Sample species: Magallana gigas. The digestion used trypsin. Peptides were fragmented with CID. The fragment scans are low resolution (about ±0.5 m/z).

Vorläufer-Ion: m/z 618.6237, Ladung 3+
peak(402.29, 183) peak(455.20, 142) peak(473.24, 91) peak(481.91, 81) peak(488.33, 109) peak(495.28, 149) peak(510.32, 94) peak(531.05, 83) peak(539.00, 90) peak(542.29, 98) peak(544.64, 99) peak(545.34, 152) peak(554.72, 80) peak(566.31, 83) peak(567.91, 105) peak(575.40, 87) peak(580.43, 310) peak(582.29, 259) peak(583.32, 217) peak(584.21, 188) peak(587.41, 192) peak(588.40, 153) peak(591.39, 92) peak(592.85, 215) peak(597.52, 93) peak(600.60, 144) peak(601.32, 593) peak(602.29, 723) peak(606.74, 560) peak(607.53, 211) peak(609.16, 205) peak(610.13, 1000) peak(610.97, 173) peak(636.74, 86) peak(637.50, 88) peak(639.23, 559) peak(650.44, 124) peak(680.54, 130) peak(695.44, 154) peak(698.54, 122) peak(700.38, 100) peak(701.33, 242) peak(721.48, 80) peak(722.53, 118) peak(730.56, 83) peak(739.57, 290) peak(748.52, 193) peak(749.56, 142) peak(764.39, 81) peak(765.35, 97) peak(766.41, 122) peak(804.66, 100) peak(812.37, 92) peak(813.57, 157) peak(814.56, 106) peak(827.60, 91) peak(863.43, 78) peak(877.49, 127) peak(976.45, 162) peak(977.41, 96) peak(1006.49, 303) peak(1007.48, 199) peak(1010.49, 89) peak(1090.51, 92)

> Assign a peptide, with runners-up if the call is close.
DIEQDYAGPVALSTSC[+57.0215]K, probability 0.99

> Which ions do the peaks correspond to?
495.28 -> y4 | 582.29 -> y5 | 695.44 -> y6 | 766.41 -> y7 | 481.91 -> y9^2 | 510.32 -> y10^2 | 1090.51 -> y11 | 813.57 -> y15^2 | 601.32 -> b5 | 764.39 -> b6 | 580.43 -> b11^2 | 680.54 -> b13^2

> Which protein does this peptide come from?
Neurobeachin (CGI_10022557, K1QET6), residues 2062 to 2078; number of other genes with the same peptide: 1.